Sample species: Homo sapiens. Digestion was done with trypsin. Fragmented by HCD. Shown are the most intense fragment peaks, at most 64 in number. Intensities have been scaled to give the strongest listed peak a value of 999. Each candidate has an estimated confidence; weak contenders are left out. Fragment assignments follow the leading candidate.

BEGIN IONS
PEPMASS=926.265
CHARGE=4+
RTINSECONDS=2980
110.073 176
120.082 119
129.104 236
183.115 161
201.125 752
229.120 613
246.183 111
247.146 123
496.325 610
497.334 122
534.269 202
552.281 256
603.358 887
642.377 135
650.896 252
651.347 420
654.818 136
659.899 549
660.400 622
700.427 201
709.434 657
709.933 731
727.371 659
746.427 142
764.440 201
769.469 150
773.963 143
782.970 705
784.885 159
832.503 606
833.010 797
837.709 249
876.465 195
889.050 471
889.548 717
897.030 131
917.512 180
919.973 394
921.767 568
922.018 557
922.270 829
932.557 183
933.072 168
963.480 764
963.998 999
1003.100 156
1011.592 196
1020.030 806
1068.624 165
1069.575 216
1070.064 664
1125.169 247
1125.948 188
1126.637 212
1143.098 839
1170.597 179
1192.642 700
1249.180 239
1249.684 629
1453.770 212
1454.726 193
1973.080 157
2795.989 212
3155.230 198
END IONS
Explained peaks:
| m/z | ion |
|---|---|
| 246.183 | y2 +VK |
| 496.325 | y4 +HL |
| 1170.597 | y10 |
| 727.371 | y12^2 +PW |
| 876.465 | y15^2 +ALN |
| 919.973 | y16^2 +S |
| 963.480 | y17^2 +S |
| 1020.030 | y18^2 +L |
| 1069.575 | y19^2 +V |
| 1143.098 | y20^2 +F |
| 1192.642 | y21^2 +V |
| 1249.180 | y22^2 +I |
| 229.120 | b2 +EV |
| 552.281 | b5 +VSH |
| 651.347 | b6 +V |
| 764.440 | b7 +I |
| 603.358 | b11^2 |
| 659.899 | b12^2 +I |
| 709.434 | b13^2 +V |
| 782.970 | b14^2 +F |
| 832.503 | b15^2 +V |
| 889.050 | b16^2 +L |
| 932.557 | b17^2 +S |
| 1011.592 | b19^2 +SA |
| 1125.169 | b21^2 +LN |
| 129.104 | y1-H2O |
| 534.269 | b5-H2O |
| 746.427 | b7-H2O |
| 650.896 | b12-H2O^2 |
| 700.427 | b13-H2O^2 |
| 773.963 | b14-H2O^2 |
| 1003.100 | b19-NH3^2 |
| 201.125 | a2 |
| 921.767 | parent-H2O^4 |
| 922.018 | parent-NH3^4 |
| 247.146 | VF internal |
| 110.073 | immonium H |
| 120.082 | immonium F |
| 660.400 | b12^2 M+1 |
| 709.933 | b13^2 M+1 |
| 833.010 | b15^2 M+1 |
| 889.548 | b16^2 M+1 |
| 922.270 | parent-NH3^4 M+1 |
| 1249.684 | y22^2 M+1 |
Top candidate: EVVSHVIKQGKIVFVLSSALNPWNKEMGDHLVK
Reliability: almost certain
Alternatives: none in contention
Mods: none; Share of listed intensity explained: 80%; Backbone bonds with an ion: 17 of 32; Organism: Homo sapiens; Stretches of unproven order: E1-V2, V3-H5, K8-K11, L20-N21, P22-W23, N24-D29, H30-L31, V32-K33